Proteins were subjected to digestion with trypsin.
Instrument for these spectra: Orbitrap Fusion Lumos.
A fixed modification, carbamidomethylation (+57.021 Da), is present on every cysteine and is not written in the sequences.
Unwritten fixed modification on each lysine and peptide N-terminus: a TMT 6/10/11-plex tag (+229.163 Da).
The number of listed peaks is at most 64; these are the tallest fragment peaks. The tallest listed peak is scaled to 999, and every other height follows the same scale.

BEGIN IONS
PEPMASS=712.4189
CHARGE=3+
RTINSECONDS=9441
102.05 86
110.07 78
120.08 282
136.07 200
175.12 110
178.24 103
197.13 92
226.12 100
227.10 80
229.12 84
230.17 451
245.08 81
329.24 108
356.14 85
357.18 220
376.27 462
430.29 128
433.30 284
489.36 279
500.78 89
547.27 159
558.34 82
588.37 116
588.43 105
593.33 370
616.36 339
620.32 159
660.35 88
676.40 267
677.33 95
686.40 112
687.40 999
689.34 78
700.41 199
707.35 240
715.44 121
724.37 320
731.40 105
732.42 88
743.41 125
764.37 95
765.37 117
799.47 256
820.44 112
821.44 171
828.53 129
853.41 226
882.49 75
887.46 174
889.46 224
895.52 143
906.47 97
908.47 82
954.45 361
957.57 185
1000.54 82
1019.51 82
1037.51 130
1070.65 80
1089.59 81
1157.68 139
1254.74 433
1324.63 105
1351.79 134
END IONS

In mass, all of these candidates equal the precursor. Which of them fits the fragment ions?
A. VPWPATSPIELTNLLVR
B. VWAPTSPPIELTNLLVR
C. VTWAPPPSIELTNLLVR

C, VTWAPPPSIELTNLLVR. Matching b and y ions: 7 for A, 8 for B and 13 for C.

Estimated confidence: near certain
Ion assignments:
687.40: b4
230.17: cleaved tag
1254.74: y11
616.36: b3
676.40: y12++
957.57: y8
1157.68: y10
1351.79: y12
828.53: y7
430.29: b2
715.44: y6
588.37: a3
175.12: y1
329.24: b1
102.05: immonium E
1070.65: y9